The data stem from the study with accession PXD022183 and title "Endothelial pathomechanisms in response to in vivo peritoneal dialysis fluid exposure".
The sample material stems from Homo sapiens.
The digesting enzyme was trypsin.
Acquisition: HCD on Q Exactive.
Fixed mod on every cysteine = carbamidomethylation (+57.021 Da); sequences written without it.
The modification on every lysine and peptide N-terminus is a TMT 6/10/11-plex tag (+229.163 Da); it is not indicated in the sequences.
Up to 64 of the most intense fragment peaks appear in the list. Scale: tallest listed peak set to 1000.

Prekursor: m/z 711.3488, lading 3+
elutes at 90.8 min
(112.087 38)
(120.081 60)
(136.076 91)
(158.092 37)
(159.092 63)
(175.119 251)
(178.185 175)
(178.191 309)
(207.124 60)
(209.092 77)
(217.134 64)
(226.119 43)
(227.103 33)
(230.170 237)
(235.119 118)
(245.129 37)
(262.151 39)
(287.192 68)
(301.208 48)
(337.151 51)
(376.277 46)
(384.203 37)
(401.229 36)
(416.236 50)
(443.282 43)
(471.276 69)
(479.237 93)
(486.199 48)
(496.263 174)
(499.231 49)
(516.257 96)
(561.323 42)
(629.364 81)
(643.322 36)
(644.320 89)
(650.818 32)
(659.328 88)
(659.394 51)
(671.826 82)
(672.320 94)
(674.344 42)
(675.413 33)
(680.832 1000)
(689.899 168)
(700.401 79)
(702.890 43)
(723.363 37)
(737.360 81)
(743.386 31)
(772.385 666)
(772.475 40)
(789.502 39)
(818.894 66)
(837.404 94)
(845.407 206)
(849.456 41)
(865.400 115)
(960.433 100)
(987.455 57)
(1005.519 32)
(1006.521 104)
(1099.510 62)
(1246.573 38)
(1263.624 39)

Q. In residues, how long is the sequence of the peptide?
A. Length: 15 residues.

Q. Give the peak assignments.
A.
y10++: 680.832
b5: 772.385
y1: 175.119
whole tag: 230.170
y6: 845.407
y4: 496.263
PH internal: 235.119
PFRDWY internal: 865.400
y7: 960.433
DPFR internal: 516.257
y10-NH3++: 672.320
y4-NH3: 479.237
imm Y: 136.076
b9++: 644.320
y5: 659.328
y10-H2O++: 671.826
b10++: 737.360
b3: 471.276
b1: 287.192
b11++: 818.894
PF-CO internal: 217.134
imm W: 159.092
y8-NH3: 1099.510
PH-CO internal: 207.124
imm F: 120.081
PSWD internal: 486.199
a3: 443.282
y2: 262.151
imm R-NH3: 112.087
y9-NH3: 1246.573
y1-NH3: 158.092
PF internal: 245.129
PFR internal: 401.229

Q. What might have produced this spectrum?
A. GPSWDPFRDWYPHSR
Probability: 99%

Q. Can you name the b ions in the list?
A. b1, b3, b5, b9, b10 and b11.

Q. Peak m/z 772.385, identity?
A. The m/z 772.385 peak is b5, meaning the first 5 residues (GPSWD), charge 1+.

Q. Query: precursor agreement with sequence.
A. Computed m/z 711.3482, giving +0.9 ppm error.

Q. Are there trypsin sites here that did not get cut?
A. 1 in total, after R8.